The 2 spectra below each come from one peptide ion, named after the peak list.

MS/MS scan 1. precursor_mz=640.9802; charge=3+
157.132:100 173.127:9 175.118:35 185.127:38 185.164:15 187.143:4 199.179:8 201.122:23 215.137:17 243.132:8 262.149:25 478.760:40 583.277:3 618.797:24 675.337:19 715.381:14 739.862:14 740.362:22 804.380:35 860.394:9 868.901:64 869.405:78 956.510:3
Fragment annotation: 175.118: y1; 262.149: y2; 583.277: y9^2+; 618.797: y10^2+; 675.337: y11^2+; 739.862: y12^2+; 804.380: y13^2+; 868.901: y14^2+; 185.127: b2; 860.394: y14-17^2+; 157.132: a2; 215.137: internal IE-28; 243.132: internal IE; 740.362: y12^2+ 13C; 869.405: y14^2+ 13C
ID: AIEEELANLEDRFESR
Posterior probability: 0.99
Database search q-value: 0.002
Neutral mass: 1919.919 Da

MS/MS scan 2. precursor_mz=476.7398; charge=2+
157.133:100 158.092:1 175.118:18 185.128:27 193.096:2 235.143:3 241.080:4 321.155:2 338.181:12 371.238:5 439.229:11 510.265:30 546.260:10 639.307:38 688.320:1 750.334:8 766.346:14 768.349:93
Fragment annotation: 175.118: y1; 338.181: y2; 439.229: y3; 510.265: y4; 639.307: y5; 768.349: y6; 185.128: b2; 158.092: y1-17; 321.155: y2-17; 750.334: y6-18; 157.133: a2
ID: AIEEATYR
Posterior probability: 0.98
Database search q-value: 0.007
Neutral mass: 951.465 Da

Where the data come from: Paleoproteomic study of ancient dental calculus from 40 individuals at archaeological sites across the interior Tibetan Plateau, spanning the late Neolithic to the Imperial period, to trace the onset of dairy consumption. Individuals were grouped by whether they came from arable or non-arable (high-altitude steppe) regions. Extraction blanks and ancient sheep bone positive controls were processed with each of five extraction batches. Conditions of this sample: extract: SP3 protein extraction, tryptic peptides. Digestion was done with trypsin. Analysis was carried out on Q Exactive.